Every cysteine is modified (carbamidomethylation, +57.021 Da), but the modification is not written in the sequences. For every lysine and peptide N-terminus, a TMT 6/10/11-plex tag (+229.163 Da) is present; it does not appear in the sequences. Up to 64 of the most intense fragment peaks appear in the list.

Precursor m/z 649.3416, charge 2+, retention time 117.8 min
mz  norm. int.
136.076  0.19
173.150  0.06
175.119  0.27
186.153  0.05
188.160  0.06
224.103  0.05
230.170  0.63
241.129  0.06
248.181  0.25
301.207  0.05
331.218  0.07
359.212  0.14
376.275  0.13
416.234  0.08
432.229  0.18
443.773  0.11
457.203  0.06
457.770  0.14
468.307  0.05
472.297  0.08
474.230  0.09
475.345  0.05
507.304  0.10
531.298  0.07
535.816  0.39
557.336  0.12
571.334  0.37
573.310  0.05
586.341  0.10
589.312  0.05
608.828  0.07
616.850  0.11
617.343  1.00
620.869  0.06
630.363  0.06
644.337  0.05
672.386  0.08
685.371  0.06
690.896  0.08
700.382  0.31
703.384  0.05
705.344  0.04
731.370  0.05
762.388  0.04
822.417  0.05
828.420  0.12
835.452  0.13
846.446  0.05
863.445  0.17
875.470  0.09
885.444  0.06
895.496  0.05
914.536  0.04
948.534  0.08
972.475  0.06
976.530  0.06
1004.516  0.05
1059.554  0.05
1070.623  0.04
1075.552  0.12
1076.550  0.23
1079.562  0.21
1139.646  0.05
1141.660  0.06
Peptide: ELNNYIM(+15.99)R - high, 99%
Mods: oxidation on M7
Formula: C53[13C]4H93N14[15N]O17S
Matched intensity: 43%
Backbone bonds with an ion: 7 of 7
Protein: Nucleolar protein 58 (NOP58, Q9Y2X3)
Residues: 175-182
Precursor neutral mass: 1296.669 Da
Order taken from the database: none
Annotation: {"136.08": "immonium Y", "175.12": "y1+", "230.17": "whole tag", "331.22": "a1+", "359.21": "b1+", "472.30": "b2+", "586.34": "b3+", "617.34": "precursor-CH4SO++", "672.39": "a4+", "700.38": "b4+", "762.39": "y6-CH4SO+", "835.45": "a5+", "863.45": "b5+", "875.47": "y7-CH4SO+", "948.53": "a6+", "976.53": "b6+"}

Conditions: Species sampled: Homo sapiens. Conditions of this sample: material: lung tissue; clinical group: never-smoker lung adenocarcinoma without EGFR or ALK alteration; extract: tryptic peptides, high-pH reversed-phase fraction, global proteome; fraction: 23. Peptides were generated by digestion with trypsin. The instrument was Q Exactive, and the fragmentation method was HCD.